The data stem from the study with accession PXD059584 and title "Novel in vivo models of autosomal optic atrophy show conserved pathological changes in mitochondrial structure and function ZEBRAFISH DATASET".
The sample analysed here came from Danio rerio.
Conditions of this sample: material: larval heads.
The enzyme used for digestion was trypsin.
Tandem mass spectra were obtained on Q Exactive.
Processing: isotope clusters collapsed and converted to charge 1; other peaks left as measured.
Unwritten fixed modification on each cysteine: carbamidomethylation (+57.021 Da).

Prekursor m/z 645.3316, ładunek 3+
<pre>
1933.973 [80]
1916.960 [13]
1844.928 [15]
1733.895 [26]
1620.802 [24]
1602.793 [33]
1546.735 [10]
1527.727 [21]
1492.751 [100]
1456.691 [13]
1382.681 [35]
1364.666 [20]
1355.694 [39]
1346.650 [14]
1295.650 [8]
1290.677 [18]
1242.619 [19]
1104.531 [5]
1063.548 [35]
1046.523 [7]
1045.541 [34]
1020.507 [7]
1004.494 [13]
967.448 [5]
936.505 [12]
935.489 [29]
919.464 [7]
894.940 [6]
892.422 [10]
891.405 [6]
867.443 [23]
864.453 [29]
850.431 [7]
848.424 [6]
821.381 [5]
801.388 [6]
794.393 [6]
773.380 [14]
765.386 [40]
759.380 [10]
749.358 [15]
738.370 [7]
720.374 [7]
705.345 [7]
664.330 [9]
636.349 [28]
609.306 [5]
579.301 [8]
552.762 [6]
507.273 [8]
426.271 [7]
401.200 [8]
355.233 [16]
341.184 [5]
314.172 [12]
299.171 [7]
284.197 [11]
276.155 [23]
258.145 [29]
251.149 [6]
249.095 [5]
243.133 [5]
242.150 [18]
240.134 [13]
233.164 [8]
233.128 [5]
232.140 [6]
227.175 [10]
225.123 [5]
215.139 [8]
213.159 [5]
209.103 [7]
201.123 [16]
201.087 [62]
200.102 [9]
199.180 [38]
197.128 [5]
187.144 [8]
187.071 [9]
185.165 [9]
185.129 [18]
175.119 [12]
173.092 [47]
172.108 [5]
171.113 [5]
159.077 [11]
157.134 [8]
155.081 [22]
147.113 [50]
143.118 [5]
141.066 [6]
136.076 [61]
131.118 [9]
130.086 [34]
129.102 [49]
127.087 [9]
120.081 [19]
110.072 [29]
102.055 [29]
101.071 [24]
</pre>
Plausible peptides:
- AELQHLNDRFASYIEK, probability 99%
Chemical formula: C86H132N24O27; Bonds covered: 11 of 15; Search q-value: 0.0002; Source protein: Desmin (desma, F1R8W3); Protein positions: 104-119
Ions assigned:
1492.751,y12
1933.973,precursor
201.087,b2
136.076,immonium Y
147.113,y1
129.102,y1-H2O
173.092,a2
1355.694,y11
1382.681,b12
130.086,y1-NH3
1602.793,y13-H2O
258.145,y2-H2O
102.055,immonium E
110.072,immonium H
1733.895,y14
101.071,immonium Q
1620.802,y13
276.155,y2
1527.727,b13-H2O
1364.666,b12-H2O
120.081,immonium F
1242.619,y10
242.150,int(LQ)
1844.928,y15-H2O
773.380,b13(2+)
314.172,b3
159.077,int(AS)
1295.650,b11
215.139,int(EL-CO)
507.273,y8(2+)
738.370,y12-NH3(2+)
251.149,int(HL)
141.066,int(AS-H2O)
243.133,int(EL)
225.123,int(EL-H2O)